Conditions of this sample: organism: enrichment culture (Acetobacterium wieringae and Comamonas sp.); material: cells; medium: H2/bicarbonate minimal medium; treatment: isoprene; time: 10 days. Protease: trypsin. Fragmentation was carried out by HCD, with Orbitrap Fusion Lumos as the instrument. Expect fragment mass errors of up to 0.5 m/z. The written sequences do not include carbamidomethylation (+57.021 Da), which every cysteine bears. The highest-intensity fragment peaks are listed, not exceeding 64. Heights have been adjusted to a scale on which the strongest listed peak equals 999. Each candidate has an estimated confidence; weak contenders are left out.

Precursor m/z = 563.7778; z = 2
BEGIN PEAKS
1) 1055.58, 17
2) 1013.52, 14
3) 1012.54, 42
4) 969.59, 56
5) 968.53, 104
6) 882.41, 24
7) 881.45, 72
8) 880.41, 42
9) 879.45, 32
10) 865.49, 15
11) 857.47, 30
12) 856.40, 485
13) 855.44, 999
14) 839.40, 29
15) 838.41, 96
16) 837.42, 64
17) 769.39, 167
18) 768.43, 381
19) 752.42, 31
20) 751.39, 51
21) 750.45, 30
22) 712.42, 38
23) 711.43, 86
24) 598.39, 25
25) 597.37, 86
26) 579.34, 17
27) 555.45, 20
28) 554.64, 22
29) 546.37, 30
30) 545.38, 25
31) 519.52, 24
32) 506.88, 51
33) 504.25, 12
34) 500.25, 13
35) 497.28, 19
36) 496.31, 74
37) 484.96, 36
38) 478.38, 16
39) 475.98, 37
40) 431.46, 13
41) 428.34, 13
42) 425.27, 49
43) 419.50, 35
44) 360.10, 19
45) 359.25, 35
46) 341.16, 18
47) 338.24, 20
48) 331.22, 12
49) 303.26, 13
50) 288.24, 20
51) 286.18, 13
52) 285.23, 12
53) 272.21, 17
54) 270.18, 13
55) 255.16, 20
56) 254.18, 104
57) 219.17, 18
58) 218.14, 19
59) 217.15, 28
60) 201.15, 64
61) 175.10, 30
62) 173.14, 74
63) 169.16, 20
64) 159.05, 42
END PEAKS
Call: ASISGNTASYR (prob. 99%)
Calculated monoisotopic mass: 1125.5415 Da | Precursor error: -0.4 ppm | Matched intensity: 76% | Precursor neutral mass: 1125.541 Da | Order taken from the database: A1-S2
Ion assignments:
- 175.10: y1
- 338.24: y2
- 425.27: y3
- 496.31: y4
- 597.37: y5
- 711.43: y6
- 768.43: y7
- 855.44: y8
- 968.53: y9
- 484.96: y9++
- 159.05: b2
- 359.25: b4
- 750.45: y7-H2O
- 751.39: y7-NH3
- 837.42: y8-H2O
- 838.41: y8-NH3
- 254.18: b3-H2O
- 497.28: y4 13C
- 598.39: y5 13C
- 712.42: y6 13C
- 752.42: y7-NH3 13C
- 769.39: y7 13C
- 839.40: y8-NH3 13C
- 856.40: y8 13C
- 969.59: y9 13C